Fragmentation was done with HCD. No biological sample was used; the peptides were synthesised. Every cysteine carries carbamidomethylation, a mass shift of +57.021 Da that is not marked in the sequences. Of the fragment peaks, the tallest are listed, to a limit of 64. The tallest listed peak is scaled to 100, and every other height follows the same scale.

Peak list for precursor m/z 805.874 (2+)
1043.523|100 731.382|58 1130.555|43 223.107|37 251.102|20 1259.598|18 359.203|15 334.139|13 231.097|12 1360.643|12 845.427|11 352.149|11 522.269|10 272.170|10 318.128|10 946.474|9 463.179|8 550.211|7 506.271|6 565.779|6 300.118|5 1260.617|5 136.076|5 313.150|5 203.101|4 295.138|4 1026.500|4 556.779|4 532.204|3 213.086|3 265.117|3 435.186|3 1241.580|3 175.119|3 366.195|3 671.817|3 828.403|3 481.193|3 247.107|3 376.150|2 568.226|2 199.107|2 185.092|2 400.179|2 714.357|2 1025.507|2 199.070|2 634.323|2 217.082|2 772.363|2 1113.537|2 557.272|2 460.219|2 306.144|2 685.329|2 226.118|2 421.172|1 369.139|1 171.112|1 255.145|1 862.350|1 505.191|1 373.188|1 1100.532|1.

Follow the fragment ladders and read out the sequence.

The precursor ion at m/z 805.874 carries charge 2+, so its neutral mass is 1609.733 Da.

For the y series, read from the C-terminus and start from water plus a proton (19.018):
y1 175.119: +156.101 = R
y2 272.170: +97.051 = P
y3 359.203: +87.033 = S
y4 506.271: +147.068 = F
y5 634.323: +128.052 = Q
y6 731.382: +97.059 = P
y7 845.427: +114.045 = N
y8 946.474: +101.047 = T
y9 1043.523: +97.049 = P
y10 1130.555: +87.032 = S
y11 1259.598: +129.043 = E
y12 1360.643: +101.045 = T
Whole peptide (MH+) minus the last y ion: 250.10 = possibly S + Y (order not shown)

b ladder, starting at 1.007 for a proton, read from the N-terminus:
b2 251.102: +250.095 = possibly S + Y (order not shown)
b3 352.149: +101.047 = T
b4 481.193: +129.044 = E
b5 568.226: +87.033 = S

What the steps support is [250.095]TESPTNPQFSPR; they leave the rest open.

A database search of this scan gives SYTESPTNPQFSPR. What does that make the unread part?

Gap 250.095 -> SY (250.095)
The peptide's calculated mass is 1609.737 Da.

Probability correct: 0.99
Peaks accounted for:
175.119  y1 +R
272.170  y2 +P
359.203  y3 +S
506.271  y4 +F
634.323  y5 +Q
731.382  y6 +P
845.427  y7 +N
946.474  y8 +T
1043.523  y9 +P
522.269  y9(2+)
1130.555  y10 +S
565.779  y10(2+)
1259.598  y11 +E
1360.643  y12 +T
251.102  b2 +SY
352.149  b3 +T
481.193  b4 +E
568.226  b5 +S
255.145  y2-NH3
714.357  y6-NH3
828.403  y7-NH3
1025.507  y9-H2O
1026.500  y9-NH3
1113.537  y10-NH3
556.779  y10-H2O(2+)
557.272  y10-NH3(2+)
1241.580  y11-H2O
671.817  y12-H2O(2+)
334.139  b3-H2O
463.179  b4-H2O
550.211  b5-H2O
862.350  b8-H2O
223.107  a2
171.112  int. PT-CO
185.092  int. SP
199.070  int. ES-H2O
199.107  int. PT
203.101  int. TE-CO
213.086  int. TE-H2O
217.082  int. ES
226.118  int. PQ
231.097  int. TE
247.107  int. YT-H2O
265.117  int. YT
295.138  int. PTN-H2O
300.118  int. TES-H2O
313.150  int. PTN
318.128  int. TES
373.188  int. PQF
400.179  int. SPTN
460.219  int. PQFS
685.329  int. PTNPQF
136.076  imm Y